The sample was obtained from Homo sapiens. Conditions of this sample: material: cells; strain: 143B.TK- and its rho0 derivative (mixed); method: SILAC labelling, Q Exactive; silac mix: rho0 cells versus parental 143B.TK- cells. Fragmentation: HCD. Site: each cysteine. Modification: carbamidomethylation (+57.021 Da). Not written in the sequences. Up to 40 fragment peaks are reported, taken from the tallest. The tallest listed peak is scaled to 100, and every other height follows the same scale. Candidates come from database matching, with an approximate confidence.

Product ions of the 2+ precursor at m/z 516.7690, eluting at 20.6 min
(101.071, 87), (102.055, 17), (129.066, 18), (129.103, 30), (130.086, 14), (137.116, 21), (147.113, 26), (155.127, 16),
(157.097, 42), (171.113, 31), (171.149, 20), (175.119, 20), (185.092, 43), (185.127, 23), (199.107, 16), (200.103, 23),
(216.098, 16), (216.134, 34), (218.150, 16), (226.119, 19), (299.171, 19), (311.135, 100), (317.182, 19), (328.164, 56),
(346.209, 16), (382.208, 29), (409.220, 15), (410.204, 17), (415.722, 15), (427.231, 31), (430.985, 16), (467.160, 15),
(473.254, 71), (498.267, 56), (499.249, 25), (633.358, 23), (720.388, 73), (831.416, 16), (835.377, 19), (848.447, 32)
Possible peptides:
- SPQSTSVQAK - 99%
Mods: none; Formula: C42H73N13O17; Error: -1.2 ppm; Cleavages seen: 7 of 9; Taxon: Homo sapiens; Order taken from the database: T5-V7
Fragment assignments: 101.071 immonium Q, 129.103 y1-H2O, 130.086 y1-NH3, 147.113 y1, 157.097 a2, 185.092 b2, 218.150 y2, 299.171 internal VQA, 317.182 y6++, 346.209 y3, 415.722 y8-H2O++, 473.254 y9++, 633.358 y6, 720.388 y7, 831.416 y8-NH3, 848.447 y8